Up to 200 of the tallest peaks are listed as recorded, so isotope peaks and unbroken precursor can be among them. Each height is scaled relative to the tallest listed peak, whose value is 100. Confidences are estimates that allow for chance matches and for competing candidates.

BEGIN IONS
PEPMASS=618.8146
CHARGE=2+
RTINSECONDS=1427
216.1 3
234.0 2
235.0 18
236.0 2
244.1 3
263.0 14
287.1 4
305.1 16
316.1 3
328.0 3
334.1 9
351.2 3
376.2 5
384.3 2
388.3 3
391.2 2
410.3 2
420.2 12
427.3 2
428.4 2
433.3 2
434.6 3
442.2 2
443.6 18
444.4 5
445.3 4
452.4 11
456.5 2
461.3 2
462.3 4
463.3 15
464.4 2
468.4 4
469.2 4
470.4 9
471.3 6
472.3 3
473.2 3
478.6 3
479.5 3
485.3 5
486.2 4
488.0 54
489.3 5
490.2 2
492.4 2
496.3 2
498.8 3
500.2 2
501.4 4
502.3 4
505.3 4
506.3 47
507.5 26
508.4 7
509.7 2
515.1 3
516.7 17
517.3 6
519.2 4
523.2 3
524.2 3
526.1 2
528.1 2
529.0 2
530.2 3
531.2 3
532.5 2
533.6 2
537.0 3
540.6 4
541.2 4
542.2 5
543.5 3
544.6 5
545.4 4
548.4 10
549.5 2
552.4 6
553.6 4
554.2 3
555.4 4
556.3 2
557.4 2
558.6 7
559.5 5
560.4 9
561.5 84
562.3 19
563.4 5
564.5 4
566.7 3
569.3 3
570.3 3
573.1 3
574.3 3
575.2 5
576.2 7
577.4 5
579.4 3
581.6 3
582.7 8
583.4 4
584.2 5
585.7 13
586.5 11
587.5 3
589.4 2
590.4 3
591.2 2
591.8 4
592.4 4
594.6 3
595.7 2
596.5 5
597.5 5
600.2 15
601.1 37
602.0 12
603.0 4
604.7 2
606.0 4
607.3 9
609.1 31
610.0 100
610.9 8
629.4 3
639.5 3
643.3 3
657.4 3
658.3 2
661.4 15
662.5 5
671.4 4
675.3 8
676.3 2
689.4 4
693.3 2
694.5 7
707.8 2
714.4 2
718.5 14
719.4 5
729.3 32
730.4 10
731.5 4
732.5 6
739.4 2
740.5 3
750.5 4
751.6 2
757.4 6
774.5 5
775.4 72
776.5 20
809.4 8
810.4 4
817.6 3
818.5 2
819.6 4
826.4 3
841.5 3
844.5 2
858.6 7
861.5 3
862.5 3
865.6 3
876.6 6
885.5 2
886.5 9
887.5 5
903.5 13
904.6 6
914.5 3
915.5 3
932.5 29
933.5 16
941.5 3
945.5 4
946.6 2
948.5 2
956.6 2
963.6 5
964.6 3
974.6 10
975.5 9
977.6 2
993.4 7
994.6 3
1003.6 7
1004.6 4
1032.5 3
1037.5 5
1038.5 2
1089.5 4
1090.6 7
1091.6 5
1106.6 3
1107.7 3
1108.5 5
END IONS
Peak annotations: 610.0 is p-H2O^2+, 561.5 is y11^2+, 775.4 is y8, 488.0 is y10^2+, 932.5 is b9, 776.5 is y8 isotope, 235.0 is a2, 933.5 is b9 isotope, 305.1 is y3, 661.4 is y6, 718.5 is y7, 263.0 is b2, 903.5 is y9, 420.2 is y4, 452.4 is y9^2+, 974.6 is y10, 548.4 is y5, 886.5 is y9-NH3, 334.1 is b3, 576.2 is b6, 1090.6 is b11, 904.6 is y9 isotope, 757.4 is y8-H2O, 887.5 is y9-NH3 isotope, 662.5 is y6 isotope, 1091.6 is b11 isotope, 719.4 is y7 isotope, 689.4 is b7, 519.2 is b5, 316.1 is b3-H2O, 549.5 is y5 isotope, 885.5 is y9-H2O
Interpretation: DFAQGGLKDASK, very high
Mods: none | Chemical formula: C53H85N15O19 | Calculated mass: 1235.6146 Da | Explained intensity: 40% | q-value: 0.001

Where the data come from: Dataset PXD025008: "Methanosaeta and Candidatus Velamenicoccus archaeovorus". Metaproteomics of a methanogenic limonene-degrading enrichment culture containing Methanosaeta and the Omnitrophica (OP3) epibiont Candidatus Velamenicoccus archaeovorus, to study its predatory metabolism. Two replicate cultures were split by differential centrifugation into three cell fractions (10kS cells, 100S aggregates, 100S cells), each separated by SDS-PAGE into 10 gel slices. Sample conditions: run type: fraction series; organism: Methanosaeta and Candidatus Velamenicoccus archaeovorus (enrichment culture); material: cells; medium: methanogenic medium with limonene as carbon source; extract: 10 000 S pellet (10kS cells); fraction: gel slice 01. The peptides come from proteins digested with trypsin. Fragmentation by CID; spectra measured on LTQ Orbitrap Velos. MS2 resolution: low (0.5 m/z tolerance).